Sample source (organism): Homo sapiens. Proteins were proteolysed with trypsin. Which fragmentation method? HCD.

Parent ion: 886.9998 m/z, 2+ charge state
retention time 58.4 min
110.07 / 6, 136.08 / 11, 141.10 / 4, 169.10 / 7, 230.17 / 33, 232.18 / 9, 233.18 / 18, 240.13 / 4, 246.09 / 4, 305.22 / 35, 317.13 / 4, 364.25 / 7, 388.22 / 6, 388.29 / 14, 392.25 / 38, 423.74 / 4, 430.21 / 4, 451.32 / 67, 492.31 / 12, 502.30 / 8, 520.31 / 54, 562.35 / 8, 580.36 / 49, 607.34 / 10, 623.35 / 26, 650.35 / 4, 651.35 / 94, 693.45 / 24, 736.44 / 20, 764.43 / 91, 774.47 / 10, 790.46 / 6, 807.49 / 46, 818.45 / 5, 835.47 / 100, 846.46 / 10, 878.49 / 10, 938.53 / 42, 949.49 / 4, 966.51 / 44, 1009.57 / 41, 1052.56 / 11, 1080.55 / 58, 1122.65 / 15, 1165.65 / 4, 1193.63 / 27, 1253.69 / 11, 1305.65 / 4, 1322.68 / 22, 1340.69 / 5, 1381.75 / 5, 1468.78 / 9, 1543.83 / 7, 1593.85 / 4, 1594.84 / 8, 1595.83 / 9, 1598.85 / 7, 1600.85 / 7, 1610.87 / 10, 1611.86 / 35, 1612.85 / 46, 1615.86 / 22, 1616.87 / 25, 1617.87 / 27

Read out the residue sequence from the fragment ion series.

The neutral mass is 1771.985 Da for the 2+ precursor at m/z 886.9998.

y series, C-terminal end first, starting from the mass of water plus a proton (19.018):
y1 451.32: +432.30 = K(+304.21)
y2 580.36: +129.04 = E
y3 693.45: +113.09 = L/I
y4 807.49: +114.04 = N
y5 938.53: +131.04 = M
y6 1009.57: +71.04 = A
y7 1122.65: +113.08 = L/I
y8 1253.69: +131.04 = M
y9 1381.75: +128.06 = Q
What remains between the final y ion and the whole peptide (MH+)? 391.24 = S with the terminal +304.21

b ladder, starting at 1.007 for a proton, read from the N-terminus:
b1 392.25: +391.24 = S with the terminal +304.21
b2 520.31: +128.06 = Q
b3 651.35: +131.04 = M
b4 764.43: +113.08 = L/I
b5 835.47: +71.04 = A
b6 966.51: +131.04 = M
b7 1080.55: +114.04 = N
b8 1193.63: +113.08 = L/I
b9 1322.68: +129.05 = E
Taking water and the last b ion from MH+ leaves 432.30 = K(+304.21)

Matched to (+304.21)-SQMLAMNIEK(+304.21), 1771.982 Da calc. The ladders do not distinguish L from I.

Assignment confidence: 99%
Fragment ions: 451.32 is y1 +K(+304.21); 580.36 is y2 +E; 693.45 is y3 +I; 807.49 is y4 +N; 938.53 is y5 +M; 1009.57 is y6 +A; 1122.65 is y7 +L; 1253.69 is y8 +M; 1381.75 is y9 +Q; 392.25 is b1 +(+304.21)-S; 520.31 is b2 +Q; 651.35 is b3 +M; 764.43 is b4 +L; 835.47 is b5 +A; 966.51 is b6 +M; 1080.55 is b7 +N; 1193.63 is b8 +I; 1322.68 is b9 +E; 562.35 is y2-H2O; 790.46 is y4-NH3; 502.30 is b2-H2O; 949.49 is b6-NH3; 1305.65 is b9-NH3; 364.25 is a1; 492.31 is a2; 623.35 is a3; 736.44 is a4; 1052.56 is a7; 878.49 is precursor-NH3++; 246.09 is int. MN; 317.13 is int. AMN; 430.21 is int. LAMN; 305.22 is tag ion